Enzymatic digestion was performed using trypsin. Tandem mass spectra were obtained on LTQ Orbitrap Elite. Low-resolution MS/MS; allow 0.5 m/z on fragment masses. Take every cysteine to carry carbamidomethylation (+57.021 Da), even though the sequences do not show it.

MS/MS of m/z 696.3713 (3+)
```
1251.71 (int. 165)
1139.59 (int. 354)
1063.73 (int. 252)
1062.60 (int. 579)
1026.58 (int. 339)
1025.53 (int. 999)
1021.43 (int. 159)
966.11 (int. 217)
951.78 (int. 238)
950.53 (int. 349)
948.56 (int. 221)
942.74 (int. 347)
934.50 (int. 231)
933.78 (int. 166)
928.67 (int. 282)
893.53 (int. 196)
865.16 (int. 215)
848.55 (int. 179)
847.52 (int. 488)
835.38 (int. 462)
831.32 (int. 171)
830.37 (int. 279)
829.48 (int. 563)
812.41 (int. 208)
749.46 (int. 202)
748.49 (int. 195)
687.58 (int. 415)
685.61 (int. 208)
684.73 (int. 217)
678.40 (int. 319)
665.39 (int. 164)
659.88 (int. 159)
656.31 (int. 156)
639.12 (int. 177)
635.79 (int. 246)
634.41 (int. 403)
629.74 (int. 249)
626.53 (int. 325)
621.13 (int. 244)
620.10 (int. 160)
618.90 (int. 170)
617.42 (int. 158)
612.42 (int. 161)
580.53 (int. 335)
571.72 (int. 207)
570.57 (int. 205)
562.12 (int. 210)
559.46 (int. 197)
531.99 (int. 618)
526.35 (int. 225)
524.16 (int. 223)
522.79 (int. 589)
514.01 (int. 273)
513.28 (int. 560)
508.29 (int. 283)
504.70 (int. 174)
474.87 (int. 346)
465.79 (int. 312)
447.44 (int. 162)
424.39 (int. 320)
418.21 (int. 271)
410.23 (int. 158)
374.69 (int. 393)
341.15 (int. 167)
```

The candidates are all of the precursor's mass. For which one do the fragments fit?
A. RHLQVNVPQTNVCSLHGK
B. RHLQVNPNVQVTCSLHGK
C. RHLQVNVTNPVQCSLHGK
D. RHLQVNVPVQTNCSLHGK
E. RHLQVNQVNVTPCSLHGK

C

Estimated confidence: 99%
Ions assigned: 1025.53 [y9], 531.99 [b9++], 522.79 [b9-H2O++], 1062.60 [b9], 829.48 [y7], 513.28 [y9++], 847.52 [b7], 634.41 [b5], 374.69 [b6++], 1139.59 [y10], 942.74 [b16++], 474.87 [b8++], 1026.58 [y9 M+1], 580.53 [b10++], 424.39 [b7++], 830.37 [y7 M+1], 1063.73 [b9 M+1], 629.74 [b11++], 621.13 [y11++ or b11-H2O++], 948.56 [b8], 966.11 [y17++], 865.16 [b15-H2O++], 812.41 [y7-NH3], 570.57 [y10++], 748.49 [b6], 848.55 [b7 M+1], 341.15 [y3], 447.44 [y12+++], 617.42 [b5-NH3]